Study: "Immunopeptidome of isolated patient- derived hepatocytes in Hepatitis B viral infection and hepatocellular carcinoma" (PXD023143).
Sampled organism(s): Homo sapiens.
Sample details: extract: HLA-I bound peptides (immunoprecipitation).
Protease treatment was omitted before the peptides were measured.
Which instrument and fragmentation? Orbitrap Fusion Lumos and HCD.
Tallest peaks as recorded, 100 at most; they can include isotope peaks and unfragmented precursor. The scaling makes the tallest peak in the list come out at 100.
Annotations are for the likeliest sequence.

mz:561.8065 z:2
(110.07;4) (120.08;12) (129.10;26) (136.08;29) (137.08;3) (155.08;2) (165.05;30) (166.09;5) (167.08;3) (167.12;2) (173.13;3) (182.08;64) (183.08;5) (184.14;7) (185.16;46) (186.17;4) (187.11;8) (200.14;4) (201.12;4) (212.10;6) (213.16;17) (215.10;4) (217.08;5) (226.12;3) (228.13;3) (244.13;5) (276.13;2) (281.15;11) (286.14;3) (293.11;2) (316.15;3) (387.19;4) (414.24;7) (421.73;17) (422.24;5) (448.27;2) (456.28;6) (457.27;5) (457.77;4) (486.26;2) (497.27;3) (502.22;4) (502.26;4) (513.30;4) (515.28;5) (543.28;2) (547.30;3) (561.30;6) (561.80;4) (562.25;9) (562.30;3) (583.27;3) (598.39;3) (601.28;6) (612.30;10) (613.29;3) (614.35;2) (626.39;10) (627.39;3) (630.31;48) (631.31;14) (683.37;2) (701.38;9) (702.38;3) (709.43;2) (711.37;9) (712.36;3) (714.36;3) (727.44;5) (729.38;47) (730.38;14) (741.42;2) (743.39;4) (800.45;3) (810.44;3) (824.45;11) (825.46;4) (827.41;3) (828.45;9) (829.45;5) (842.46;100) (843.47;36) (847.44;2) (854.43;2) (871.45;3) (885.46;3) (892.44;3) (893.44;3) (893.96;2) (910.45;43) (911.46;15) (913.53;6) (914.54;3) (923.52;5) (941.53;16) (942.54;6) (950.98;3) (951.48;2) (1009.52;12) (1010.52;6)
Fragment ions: 136.08 [imm(Y)] | 137.08 [imm(Y) isotope] | 182.08 [y1] | 183.08 [y1 isotope] | 185.16 [a2] | 186.17 [a2 isotope] | 187.11 [int(DV-CO)] | 213.16 [b2] | 215.10 [int(DV)] | 217.08 [int(TD)] | 244.13 [int(KD)] | 281.15 [y2] | 286.14 [int(DGL)] | 316.15 [int(TDV)] | 387.19 [int(DGLT)] | 414.24 [int(KDGL)] | 421.73 [b8^2+] | 422.24 [b8^2+ isotope] | 456.28 [b4] | 513.30 [b5] | 598.39 [a6] | 626.39 [b6] | 627.39 [b6 isotope] | 709.43 [b7-H2O] | 727.44 [b7] | 824.45 [b8-H2O] | 825.46 [b8-H2O isotope] | 842.46 [b8] | 843.47 [b8 isotope] | 892.44 [y8-H2O] | 893.44 [y8-H2O isotope] | 910.45 [y8] | 911.46 [y8 isotope] | 913.53 [a9] | 914.54 [a9 isotope] | 923.52 [b9-H2O] | 941.53 [b9] | 942.54 [b9 isotope] | 1009.52 [y9] | 1010.52 [y9 isotope]
Potential peptides: {"IVKDGLTDVY": "confident"}
Intensity explained: 58%
Bond coverage: 8 of 9
Protein: Acetyl-CoA acetyltransferase, mitochondrial (ACAT1, P24752)
Protein's organism: Homo sapiens